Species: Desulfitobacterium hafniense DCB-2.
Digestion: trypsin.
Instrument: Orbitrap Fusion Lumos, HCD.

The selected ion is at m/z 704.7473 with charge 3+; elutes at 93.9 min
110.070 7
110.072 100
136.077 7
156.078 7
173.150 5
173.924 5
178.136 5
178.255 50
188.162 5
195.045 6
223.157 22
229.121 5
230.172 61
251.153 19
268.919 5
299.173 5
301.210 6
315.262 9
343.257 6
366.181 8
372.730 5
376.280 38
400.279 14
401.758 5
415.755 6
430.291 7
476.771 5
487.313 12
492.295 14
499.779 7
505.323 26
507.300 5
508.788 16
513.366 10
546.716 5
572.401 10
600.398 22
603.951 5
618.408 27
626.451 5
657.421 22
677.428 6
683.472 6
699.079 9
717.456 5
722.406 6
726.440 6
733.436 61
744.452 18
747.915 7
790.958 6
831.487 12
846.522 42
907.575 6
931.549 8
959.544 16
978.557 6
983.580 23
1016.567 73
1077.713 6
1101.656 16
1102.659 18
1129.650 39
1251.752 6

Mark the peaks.
immonium H = 110.072; int(IH-28) = 223.157; int(ID) = 229.121; whole tag = 230.172; int(IH) = 251.153; int(QGI) = 299.173; a1 = 315.262; b1 = 343.257; int(HID) = 366.181; y1 = 376.280; b2 = 430.291; b3 = 487.313; y6^2 = 492.295; y2 = 505.323; a4 = 572.401; b4 = 600.398; y3 = 618.408; b5 = 657.421; b6-18 = 726.440; y4 = 733.436; b6 = 744.452; b13^2 = 747.915; b7 = 831.487; y5 = 846.522; a8 = 931.549; b8 = 959.544; y6 = 983.580; b9 = 1016.567; a10 = 1101.656; a10 M+1 = 1102.659; b10 = 1129.650

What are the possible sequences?
(+229.16)-LSGLGSSQGIHIDIEK(+229.16), firm